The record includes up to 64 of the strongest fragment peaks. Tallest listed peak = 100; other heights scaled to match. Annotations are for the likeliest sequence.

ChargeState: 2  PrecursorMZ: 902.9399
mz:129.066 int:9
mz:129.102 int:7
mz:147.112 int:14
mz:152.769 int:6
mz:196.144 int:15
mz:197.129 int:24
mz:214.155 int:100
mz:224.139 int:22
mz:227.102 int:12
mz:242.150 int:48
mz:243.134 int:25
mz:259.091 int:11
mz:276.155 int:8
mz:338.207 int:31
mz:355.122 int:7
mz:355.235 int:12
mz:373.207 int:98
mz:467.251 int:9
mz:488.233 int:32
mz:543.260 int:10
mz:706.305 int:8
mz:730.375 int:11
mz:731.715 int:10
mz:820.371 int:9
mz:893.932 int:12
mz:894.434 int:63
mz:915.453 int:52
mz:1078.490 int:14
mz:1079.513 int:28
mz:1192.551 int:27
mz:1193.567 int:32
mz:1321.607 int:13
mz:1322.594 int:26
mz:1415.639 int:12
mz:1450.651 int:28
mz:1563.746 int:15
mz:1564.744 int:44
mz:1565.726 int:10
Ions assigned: 147.112 is y1+ | 276.155 is y2+ | 373.207 is y3+ | 488.233 is y4+ | 730.375 is y5+ | 915.453 is y7+ | 1192.551 is y9+ | 1321.607 is y10+ | 1450.651 is y11+ | 1563.746 is y12+ | 242.150 is b2+ | 355.235 is b3+ | 129.102 is y1-H2O+ | 224.139 is b2-H2O+ | 338.207 is b3-NH3+ | 467.251 is b4-NH3+ | 1415.639 is b11-NH3+ | 214.155 is a2+ | 893.932 is precursor-H2O++ | 894.434 is precursor-NH3++ | 227.102 is int. PE | 243.134 is int. LE | 259.091 is int. EE
Best hit: QILEENYGQK[+114.0429]DPEK
Posterior probability: 0.99
Close rivals: -
Modified residues: a diglycine remnant of ubiquitin on K10 | Molecular formula: C77H121N21O29 | Mass error: +0.7 ppm | Explained intensity: 72% | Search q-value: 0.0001 | Observed mass: 1803.865 Da | Stretches of unproven order: Q1-I2, N6-Y7, G8-Q9

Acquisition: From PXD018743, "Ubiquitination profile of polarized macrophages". Source species: Mus musculus. The sample: material: macrophages; treatment: lipopolysaccharide; extract: K-ε-GG ubiquitin remnant peptide enrichment. Proteolytic enzyme: trypsin. Fragmentation by HCD; spectra measured on Q Exactive.